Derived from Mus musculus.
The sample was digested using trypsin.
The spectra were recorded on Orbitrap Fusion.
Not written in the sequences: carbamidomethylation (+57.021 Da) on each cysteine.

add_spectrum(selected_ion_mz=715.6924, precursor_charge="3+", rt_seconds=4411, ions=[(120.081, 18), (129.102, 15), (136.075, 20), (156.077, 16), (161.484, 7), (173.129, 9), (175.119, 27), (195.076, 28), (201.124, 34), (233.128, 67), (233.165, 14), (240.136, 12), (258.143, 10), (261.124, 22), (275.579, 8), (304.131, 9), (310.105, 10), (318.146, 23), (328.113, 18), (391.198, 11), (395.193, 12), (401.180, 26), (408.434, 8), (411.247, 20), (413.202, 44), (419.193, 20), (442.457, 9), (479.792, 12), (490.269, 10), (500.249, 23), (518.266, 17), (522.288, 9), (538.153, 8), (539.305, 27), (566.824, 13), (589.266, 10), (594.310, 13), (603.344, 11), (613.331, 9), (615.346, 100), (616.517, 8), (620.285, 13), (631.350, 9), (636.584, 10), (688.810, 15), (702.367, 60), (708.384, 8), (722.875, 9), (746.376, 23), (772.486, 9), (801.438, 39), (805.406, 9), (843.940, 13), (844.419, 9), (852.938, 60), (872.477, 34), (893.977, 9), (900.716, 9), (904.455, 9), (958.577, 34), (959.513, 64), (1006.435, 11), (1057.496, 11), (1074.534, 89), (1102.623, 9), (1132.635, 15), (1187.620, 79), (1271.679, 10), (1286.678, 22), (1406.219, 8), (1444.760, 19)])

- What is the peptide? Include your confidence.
  [-17.0265]-QTDIPYGTVLDSAVYQHVR (99%)

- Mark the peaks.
  Y immonium 136.075 | internal TV-CO 173.129 | y1 175.119 | b2-H2O 195.076 | internal TV 201.124 | internal PY-CO 233.128 | internal GTV-H2O 240.136 | internal GTV 258.143 | internal PY 261.124 | b3-H2O 310.105 | internal PYG 318.146 | b3 328.113 | internal VYQ 391.198 | y3 411.247 | internal PYGT 419.193 | y4-NH3 522.288 | y4 539.305 | y10++ 594.310 | y5 702.367 | y13++ 722.875 | y6 801.438 | y15-H2O++ 843.940 | y15-NH3++ 844.419 | y15++ 852.938 | y7 872.477 | y8 959.513 | y9-NH3 1057.496 | y9 1074.534 | y10 1187.620 | y11 1286.678 | y13 1444.760

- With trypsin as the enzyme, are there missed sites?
  Missed cleavages: none.

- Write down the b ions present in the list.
  b3.

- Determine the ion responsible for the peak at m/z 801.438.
  At m/z 801.438 the ion is y6, which denotes the last 6 residues (VYQHVR), charge 1+.

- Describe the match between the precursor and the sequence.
  Expected m/z 715.6919; deviation +0.7 ppm.